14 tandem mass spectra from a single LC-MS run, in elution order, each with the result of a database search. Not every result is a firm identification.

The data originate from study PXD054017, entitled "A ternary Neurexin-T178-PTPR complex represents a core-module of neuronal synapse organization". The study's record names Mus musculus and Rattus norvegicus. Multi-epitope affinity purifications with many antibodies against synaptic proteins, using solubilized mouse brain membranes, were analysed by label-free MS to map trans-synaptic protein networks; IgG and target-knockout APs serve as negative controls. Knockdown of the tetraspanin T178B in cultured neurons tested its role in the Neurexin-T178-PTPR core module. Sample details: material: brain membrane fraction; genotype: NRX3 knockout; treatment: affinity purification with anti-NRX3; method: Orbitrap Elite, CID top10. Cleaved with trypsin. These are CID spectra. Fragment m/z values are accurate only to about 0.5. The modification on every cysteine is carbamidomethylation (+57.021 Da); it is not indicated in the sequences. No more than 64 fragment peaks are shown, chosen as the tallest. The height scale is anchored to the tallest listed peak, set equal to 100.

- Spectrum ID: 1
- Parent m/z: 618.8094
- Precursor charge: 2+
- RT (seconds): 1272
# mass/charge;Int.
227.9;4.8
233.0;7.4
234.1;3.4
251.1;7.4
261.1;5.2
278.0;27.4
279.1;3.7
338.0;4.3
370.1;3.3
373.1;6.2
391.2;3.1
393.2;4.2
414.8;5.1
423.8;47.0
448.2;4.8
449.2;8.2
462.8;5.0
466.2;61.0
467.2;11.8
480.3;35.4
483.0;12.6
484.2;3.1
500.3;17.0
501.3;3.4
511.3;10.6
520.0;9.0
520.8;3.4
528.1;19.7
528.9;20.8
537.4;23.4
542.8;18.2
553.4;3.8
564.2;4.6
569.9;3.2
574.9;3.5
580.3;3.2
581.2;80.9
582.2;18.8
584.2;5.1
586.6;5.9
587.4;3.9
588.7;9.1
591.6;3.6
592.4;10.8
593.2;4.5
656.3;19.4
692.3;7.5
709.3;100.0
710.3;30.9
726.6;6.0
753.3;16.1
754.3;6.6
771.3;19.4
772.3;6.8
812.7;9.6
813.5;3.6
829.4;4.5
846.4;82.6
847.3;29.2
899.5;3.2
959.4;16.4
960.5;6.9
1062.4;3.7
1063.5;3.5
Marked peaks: 338.0: y_2, 466.2: y_3, 581.2: y_4, 709.3: y_5, 846.4: y_6, 423.8: y_6 2+, 959.4: y_7, 480.3: y_7 2+, 537.4: y_8 2+, 278.0: b_2, 391.2: b_3, 528.1: b_4, 656.3: b_5, 771.3: b_6, 899.5: b_7, 1062.4: b_8, 448.2: y_3-H2O, 449.2: y_3-NH3, 564.2: y_4-NH3, 692.3: y_5-NH3, 829.4: y_6-NH3, 261.1: b_2-NH3, 373.1: b_3-H2O, 753.3: b_6-H2O, 467.2: y_3 isotope, 582.2: y_4 isotope, 710.3: y_5 isotope, 772.3: b_6 isotope, 847.3: y_6 isotope, 960.5: y_7 isotope
Rank 1: YNIHKDQYR
Reliability: firm
Modifications: none
Share of listed intensity explained: 76%
Cleavages seen: 8 of 8

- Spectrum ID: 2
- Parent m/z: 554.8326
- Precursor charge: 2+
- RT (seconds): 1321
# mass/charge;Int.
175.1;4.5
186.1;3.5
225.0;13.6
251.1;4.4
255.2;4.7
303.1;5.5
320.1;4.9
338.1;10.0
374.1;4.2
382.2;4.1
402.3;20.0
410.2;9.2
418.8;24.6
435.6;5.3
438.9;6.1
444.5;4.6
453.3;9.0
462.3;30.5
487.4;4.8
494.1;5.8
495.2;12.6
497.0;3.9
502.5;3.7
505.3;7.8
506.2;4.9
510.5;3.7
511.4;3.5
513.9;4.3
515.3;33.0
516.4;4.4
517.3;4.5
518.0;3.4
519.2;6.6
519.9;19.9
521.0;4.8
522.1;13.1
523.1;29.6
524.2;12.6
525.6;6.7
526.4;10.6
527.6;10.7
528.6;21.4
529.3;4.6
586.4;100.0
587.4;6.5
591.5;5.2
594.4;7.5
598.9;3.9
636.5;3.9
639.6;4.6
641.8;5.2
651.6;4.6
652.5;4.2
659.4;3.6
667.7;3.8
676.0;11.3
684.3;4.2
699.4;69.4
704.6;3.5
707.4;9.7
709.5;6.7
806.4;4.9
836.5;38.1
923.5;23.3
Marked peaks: 175.1: y_1, 303.1: y_2, 402.3: y_3, 515.3: y_4, 586.4: y_5, 699.4: y_6, 836.5: y_7, 418.8: y_7 2+, 923.5: y_8, 462.3: y_8 2+, 526.4: y_9 2+, 186.1: b_2, 410.2: b_4, 523.1: b_5, 594.4: b_6, 707.4: b_7, 806.4: b_8, 453.3: y_8-H2O 2+, 255.2: b_3-H2O, 505.3: b_5-H2O, 382.2: a_4, 516.4: y_4 isotope, 524.2: b_5 isotope, 587.4: y_5 isotope
Rank 1: GKSHLAIVQR
Reliability: firm
Modifications: none
Share of listed intensity explained: 65%
Cleavages seen: 9 of 9

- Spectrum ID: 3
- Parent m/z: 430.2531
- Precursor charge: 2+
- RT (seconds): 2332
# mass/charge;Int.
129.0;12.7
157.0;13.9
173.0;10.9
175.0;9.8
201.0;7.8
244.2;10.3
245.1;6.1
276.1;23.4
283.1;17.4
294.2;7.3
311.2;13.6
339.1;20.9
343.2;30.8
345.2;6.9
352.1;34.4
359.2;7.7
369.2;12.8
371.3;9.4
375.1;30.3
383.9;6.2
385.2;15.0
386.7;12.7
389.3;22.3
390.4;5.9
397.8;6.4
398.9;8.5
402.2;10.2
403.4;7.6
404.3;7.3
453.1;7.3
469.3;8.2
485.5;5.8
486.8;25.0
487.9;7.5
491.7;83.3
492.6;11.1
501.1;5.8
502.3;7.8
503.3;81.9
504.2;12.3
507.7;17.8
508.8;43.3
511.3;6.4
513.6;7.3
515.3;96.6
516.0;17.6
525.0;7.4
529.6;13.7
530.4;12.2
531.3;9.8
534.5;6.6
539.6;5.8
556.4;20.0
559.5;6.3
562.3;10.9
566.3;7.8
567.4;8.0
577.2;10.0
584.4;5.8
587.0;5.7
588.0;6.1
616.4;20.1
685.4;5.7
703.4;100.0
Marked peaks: 175.0: y_1, 276.1: y_2, 389.3: y_3, 503.3: y_4, 616.4: y_5, 703.4: y_6, 352.1: y_6 2+, 157.0: b_2, 244.2: b_3, 584.4: b_6, 339.1: b_4-H2O, 566.3: b_6-H2O, 567.4: b_6-NH3, 556.4: a_6, 390.4: y_3 isotope, 504.2: y_4 isotope
Rank 1: GVSLNLTR
Reliability: firm
Modifications: none
Share of listed intensity explained: 36%
Cleavages seen: 6 of 7

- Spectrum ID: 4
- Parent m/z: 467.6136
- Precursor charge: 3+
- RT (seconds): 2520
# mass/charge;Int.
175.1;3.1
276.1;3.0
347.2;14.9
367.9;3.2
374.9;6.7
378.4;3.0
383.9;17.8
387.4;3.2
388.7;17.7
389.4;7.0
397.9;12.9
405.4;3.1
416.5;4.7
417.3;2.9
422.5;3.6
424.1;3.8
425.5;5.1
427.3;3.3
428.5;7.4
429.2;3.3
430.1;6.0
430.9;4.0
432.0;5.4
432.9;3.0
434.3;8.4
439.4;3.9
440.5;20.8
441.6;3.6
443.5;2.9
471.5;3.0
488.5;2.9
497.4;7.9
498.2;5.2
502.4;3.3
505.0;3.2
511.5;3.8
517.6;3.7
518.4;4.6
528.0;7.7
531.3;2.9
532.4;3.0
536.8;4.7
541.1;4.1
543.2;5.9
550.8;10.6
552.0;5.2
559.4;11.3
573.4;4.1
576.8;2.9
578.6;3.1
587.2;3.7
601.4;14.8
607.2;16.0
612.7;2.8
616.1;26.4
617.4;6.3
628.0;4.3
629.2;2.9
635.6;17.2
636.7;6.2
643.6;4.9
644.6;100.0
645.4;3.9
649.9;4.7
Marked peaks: 276.1: y_2, 559.4: y_9 2+, 616.1: y_10 2+, 644.6: y_11 2+, 511.5: b_5, 635.6: y_11-H2O 2+
Rank 1: IGLNLFNKKPEK
Reliability: fair

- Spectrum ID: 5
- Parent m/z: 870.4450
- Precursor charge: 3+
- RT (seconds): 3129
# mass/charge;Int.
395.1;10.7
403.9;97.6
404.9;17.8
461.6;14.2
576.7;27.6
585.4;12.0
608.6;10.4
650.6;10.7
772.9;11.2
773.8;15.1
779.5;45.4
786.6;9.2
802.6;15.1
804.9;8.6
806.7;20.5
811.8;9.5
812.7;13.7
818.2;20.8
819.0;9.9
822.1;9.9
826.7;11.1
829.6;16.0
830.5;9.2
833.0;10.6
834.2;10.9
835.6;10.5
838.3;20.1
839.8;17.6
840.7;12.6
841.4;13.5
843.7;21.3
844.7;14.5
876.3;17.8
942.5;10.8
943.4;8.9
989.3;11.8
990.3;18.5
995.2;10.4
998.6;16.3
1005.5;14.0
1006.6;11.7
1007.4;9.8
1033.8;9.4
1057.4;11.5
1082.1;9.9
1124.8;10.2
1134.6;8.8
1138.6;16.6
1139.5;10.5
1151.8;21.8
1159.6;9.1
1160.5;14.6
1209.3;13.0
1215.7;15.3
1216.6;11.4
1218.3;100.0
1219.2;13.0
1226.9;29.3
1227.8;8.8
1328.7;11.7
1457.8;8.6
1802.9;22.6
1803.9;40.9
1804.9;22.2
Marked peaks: no assignments
Rank 1: unassigned

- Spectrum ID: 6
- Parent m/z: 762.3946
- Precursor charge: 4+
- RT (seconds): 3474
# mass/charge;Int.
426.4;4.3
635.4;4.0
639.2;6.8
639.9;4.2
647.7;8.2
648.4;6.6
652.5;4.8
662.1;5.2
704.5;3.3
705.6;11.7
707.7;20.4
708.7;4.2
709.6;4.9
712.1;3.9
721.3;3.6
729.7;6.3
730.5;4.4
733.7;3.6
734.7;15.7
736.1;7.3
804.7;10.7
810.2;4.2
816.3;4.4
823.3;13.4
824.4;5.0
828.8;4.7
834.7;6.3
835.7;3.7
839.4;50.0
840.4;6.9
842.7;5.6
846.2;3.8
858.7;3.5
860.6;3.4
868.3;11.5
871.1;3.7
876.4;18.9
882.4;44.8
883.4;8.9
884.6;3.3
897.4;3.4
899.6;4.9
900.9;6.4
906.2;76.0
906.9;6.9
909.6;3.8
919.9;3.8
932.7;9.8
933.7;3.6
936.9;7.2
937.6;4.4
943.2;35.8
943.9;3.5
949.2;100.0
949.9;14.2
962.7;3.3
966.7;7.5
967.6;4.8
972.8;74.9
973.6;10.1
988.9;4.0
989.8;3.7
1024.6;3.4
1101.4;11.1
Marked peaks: 652.5: y_5, 909.6: y_7, 932.7: y_15 2+, 1101.4: y_18 2+, 734.7: y_18 3+, 839.4: y_21 3+, 882.4: y_22 3+, 906.2: y_23 3+, 949.2: y_24 3+, 972.8: y_25 3+, 705.6: y_11 2+ or y_17 3+, 868.3: y_14 2+ or b_16-H2O 2+
Rank 1: MAEAESQVSHLEVILDQKEKENIHLR
Reliability: firm
Modifications: none
Share of listed intensity explained: 55%
Cleavages seen: 9 of 25

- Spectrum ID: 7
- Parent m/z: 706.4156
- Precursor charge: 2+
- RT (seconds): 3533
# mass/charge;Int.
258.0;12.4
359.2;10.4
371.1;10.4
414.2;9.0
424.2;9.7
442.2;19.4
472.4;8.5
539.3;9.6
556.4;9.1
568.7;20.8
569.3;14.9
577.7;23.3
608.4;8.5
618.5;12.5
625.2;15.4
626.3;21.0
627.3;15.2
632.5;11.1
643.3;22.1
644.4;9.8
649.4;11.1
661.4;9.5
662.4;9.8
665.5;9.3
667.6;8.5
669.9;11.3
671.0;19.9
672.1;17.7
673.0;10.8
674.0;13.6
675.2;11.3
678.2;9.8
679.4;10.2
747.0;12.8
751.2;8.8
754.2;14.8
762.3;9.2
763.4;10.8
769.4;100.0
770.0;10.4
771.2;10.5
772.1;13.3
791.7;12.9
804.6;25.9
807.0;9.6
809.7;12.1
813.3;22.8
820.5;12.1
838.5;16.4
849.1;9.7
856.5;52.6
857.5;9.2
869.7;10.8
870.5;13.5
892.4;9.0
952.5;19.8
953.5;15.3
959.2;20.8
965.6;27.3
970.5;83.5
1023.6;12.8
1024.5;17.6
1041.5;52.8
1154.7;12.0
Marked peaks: 359.2: y_3, 472.4: y_4, 769.4: y_7, 856.5: y_8, 970.5: y_9, 1041.5: y_10, 1154.7: y_11, 258.0: b_3, 371.1: b_4, 442.2: b_5, 556.4: b_6, 643.3: b_7, 838.5: y_8-H2O, 952.5: y_9-H2O, 1023.6: y_10-H2O, 1024.5: y_10-NH3, 424.2: b_5-H2O, 539.3: b_6-NH3, 626.3: b_7-NH3, 414.2: a_5, 644.4: b_7 isotope, 857.5: y_8 isotope
Rank 1: SAVLANSPSLLALR
Reliability: firm
Modifications: none
Share of listed intensity explained: 48%
Cleavages seen: 7 of 13

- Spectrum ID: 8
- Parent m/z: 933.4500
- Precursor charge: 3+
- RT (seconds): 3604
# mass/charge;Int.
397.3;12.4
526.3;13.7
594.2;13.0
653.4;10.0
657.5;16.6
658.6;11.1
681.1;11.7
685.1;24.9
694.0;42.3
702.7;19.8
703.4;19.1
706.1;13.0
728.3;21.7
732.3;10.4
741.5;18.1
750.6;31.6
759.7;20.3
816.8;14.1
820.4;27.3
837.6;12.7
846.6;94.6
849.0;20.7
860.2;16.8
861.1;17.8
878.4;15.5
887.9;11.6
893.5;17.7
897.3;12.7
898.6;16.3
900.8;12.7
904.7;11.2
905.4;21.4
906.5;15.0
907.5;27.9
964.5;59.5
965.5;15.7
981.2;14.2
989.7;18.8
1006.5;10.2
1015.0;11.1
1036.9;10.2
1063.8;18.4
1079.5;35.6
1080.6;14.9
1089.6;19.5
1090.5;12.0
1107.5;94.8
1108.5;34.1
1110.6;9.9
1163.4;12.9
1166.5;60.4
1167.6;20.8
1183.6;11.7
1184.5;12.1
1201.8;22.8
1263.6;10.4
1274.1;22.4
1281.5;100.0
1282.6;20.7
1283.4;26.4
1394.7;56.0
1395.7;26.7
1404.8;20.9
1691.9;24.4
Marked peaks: no assignments
Rank 1: no peptide assigned

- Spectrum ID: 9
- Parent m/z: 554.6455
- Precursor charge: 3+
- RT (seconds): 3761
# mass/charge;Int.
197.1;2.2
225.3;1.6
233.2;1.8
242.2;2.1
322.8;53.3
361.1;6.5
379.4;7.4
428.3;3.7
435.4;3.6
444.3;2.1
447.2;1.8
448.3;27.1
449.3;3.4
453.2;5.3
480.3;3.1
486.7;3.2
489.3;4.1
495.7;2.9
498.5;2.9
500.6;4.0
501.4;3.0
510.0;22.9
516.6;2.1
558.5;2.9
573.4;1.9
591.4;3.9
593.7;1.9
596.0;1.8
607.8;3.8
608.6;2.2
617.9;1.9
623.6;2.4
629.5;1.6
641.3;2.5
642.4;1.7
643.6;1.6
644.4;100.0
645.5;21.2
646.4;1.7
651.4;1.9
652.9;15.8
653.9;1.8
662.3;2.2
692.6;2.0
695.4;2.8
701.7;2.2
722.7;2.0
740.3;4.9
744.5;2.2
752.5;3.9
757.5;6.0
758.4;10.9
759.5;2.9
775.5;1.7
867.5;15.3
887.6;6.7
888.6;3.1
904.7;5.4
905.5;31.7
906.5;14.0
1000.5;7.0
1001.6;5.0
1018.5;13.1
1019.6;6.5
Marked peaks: 448.3: y_4, 644.4: y_6, 322.8: y_6 2+, 757.5: y_7, 428.3: b_5, 758.4: b_9, 905.5: b_10, 1018.5: b_11, 510.0: b_11 2+, 641.3: b_8-H2O, 1000.5: b_11-H2O, 449.3: y_4 isotope, 645.5: y_6 isotope, 759.5: b_9 isotope, 906.5: b_10 isotope, 1001.6: b_11-H2O isotope, 1019.6: b_11 isotope
Rank 1: VGSLAGSSVFLPVSVSR
Reliability: good
Modifications: none
Share of listed intensity explained: 67%
Cleavages seen: 5 of 16

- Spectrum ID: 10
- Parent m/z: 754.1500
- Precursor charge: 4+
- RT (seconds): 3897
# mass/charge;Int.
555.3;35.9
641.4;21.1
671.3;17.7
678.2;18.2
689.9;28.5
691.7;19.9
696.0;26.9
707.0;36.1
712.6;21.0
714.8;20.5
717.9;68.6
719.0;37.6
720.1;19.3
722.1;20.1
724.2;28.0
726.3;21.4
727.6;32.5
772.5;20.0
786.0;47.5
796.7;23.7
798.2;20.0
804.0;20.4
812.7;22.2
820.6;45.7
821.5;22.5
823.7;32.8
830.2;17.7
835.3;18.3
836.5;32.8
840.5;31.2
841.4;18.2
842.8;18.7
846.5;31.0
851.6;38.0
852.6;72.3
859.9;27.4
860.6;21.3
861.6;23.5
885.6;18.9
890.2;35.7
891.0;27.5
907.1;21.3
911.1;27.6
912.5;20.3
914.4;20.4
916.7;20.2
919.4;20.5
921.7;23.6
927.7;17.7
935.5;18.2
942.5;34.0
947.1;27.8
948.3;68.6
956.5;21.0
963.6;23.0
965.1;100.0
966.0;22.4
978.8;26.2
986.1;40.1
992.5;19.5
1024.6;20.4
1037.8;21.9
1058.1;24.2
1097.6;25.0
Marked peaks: no assignments
Rank 1: not identified

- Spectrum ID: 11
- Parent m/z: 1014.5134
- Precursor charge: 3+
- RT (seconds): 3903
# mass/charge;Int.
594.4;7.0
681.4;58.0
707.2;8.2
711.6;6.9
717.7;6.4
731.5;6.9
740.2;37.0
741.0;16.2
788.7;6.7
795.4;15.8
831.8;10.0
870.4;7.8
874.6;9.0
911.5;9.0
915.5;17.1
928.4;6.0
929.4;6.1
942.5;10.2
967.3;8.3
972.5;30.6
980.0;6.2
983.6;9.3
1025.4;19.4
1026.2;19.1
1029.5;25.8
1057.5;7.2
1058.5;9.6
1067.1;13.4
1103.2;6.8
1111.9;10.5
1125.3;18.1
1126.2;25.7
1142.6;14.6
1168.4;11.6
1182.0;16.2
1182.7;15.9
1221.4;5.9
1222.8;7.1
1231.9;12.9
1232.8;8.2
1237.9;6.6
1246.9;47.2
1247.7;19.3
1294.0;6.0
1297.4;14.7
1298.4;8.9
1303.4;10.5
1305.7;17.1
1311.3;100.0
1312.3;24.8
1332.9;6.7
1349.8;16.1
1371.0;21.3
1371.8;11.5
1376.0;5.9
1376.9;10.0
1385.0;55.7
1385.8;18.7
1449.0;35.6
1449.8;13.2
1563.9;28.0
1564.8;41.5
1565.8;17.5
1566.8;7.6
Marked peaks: 740.2: y_12 2+, 1057.5: y_17 2+, 1126.2: y_18 2+, 928.4: b_7, 594.4: b_9 2+, 1563.9: b_12, 1025.4: b_16 2+, 1125.3: b_18 2+, 1182.0: b_19 2+
Rank 1: FYNRPLHCVFNDTRLDTVLEEFKK
Reliability: good
Modifications: only the fixed ones
Share of listed intensity explained: 15%
Cleavages seen: 7 of 23

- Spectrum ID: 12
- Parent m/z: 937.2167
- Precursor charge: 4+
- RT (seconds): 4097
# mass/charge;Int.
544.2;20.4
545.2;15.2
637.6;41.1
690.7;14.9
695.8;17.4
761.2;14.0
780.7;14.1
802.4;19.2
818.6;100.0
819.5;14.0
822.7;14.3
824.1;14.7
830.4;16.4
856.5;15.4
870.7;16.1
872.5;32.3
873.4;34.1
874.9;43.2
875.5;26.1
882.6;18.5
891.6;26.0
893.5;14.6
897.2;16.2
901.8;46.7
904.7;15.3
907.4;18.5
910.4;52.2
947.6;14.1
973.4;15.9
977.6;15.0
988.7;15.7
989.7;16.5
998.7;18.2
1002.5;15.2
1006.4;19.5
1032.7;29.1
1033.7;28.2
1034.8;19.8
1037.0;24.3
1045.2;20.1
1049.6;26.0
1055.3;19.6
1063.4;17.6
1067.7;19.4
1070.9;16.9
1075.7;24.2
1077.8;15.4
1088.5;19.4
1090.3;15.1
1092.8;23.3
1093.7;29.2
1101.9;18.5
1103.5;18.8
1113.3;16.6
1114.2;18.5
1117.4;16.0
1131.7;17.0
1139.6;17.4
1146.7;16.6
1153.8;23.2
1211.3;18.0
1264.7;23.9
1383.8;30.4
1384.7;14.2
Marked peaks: 818.6: y_7, 875.5: y_8, 988.7: y_9, 897.2: y_16 2+, 1113.3: y_20 2+, 830.4: b_7, 998.7: b_9, 977.6: b_19 2+, 1114.2: b_21 2+, 910.4: b_8-NH3, 819.5: y_7 isotope
Rank 1: CITRELGPAGVGGRPDMSVLCSSDEILGLVCLGEK
Reliability: good
Modifications: only the fixed ones
Share of listed intensity explained: 22%
Cleavages seen: 8 of 34
Source protein: RCG58904 (rCG_58904, A6KQ60)
Protein's organism: Rattus norvegicus

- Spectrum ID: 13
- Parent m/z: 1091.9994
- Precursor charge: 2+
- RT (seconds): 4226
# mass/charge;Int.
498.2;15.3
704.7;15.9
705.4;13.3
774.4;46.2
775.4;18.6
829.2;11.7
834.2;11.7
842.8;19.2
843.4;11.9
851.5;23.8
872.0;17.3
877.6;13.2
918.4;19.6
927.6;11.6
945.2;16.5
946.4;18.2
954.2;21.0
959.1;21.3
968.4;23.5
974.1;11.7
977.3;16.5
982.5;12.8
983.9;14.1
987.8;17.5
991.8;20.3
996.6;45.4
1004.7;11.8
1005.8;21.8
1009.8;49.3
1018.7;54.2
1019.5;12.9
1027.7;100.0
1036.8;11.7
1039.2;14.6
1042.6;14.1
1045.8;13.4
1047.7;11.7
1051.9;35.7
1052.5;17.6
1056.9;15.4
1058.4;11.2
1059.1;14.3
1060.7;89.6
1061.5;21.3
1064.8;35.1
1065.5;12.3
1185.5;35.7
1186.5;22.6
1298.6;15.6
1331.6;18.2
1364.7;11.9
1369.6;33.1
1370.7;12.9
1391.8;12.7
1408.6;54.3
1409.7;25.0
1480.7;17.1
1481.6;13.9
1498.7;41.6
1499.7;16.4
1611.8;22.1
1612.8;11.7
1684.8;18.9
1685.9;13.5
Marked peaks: no assignments
Rank 1: no confident match

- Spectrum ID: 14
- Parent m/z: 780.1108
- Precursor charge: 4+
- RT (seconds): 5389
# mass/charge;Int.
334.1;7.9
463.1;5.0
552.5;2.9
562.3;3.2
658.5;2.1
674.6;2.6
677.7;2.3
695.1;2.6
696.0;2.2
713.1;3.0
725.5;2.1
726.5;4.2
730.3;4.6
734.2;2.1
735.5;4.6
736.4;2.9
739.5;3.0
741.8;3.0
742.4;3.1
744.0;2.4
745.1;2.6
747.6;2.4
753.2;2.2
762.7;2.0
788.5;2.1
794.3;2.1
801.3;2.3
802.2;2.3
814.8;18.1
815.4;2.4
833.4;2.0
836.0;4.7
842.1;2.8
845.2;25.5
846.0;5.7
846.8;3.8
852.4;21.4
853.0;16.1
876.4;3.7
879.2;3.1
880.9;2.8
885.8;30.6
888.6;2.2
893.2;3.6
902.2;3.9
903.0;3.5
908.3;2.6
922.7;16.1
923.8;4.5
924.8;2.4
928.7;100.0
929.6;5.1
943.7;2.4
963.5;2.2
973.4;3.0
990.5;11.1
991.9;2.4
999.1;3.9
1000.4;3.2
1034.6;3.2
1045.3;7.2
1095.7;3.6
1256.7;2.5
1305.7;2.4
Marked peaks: no assignments
Rank 1: no reliable match